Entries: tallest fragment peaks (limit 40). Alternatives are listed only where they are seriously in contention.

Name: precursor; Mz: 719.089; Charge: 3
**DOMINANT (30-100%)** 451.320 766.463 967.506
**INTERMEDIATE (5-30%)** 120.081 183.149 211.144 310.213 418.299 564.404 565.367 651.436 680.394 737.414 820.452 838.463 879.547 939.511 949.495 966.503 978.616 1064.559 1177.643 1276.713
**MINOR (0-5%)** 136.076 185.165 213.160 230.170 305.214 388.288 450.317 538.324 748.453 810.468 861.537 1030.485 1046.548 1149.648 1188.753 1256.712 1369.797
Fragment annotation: 451.32 [y(1)+ +K[+304.2071]], 564.40 [y(2)+ +L], 651.44 [y(3)+ +S], 766.46 [y(4)+ +D], 879.55 [y(5)+ +L], 978.62 [y(6)+ +V], 1188.75 [y(8)+ +PI], 418.30 [b(1)+ +[+304.2071]-L], 565.37 [b(2)+ +F], 680.39 [b(3)+ +D], 737.41 [b(4)+ +G], 838.46 [b(5)+ +T], 967.51 [b(6)+ +E], 1064.56 [b(7)+ +P], 1177.64 [b(8)+ +I], 1276.71 [b(9)+ +V], 748.45 [y(4)-H2O+], 861.54 [y(5)-H2O+], 820.45 [b(5)-H2O+], 949.50 [b(6)-H2O+], 1046.55 [b(7)-H2O+], 810.47 [a(5)+], 939.51 [a(6)+], 1149.65 [a(8)+], 183.15 [internal-PI-CO], 185.17 [internal-IV-CO], 211.14 [internal-PI], 213.16 [internal-IV], 310.21 [internal-PIV], 538.32 [internal-PIVLD], 120.08 [imm F], 305.21 [tag ion]
Call: [+304.2071]-LFDGTEPIVLDSLK[+304.2071], secure
Formula: C87[13C]14H165N17[15N]4O29
Theoretical neutral mass: 2154.2433 Da
Matched intensity: 95%
Neutral mass: 2154.245 Da
Stretches of unproven order: none

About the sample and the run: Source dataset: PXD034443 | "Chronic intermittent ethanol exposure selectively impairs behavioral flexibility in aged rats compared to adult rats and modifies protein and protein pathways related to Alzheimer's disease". Sample organism: Rattus norvegicus. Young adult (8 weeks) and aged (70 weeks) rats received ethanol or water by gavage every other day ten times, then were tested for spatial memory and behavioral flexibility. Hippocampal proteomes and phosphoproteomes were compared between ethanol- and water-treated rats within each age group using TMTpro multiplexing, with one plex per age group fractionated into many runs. Sample details: material: hippocampus; time: young adult (8 weeks old at start); tmt mix: ethanol gavage and water gavage rats; fraction: 6. Protein digestion was performed with trypsin. The measurements were made on Q Exactive HF.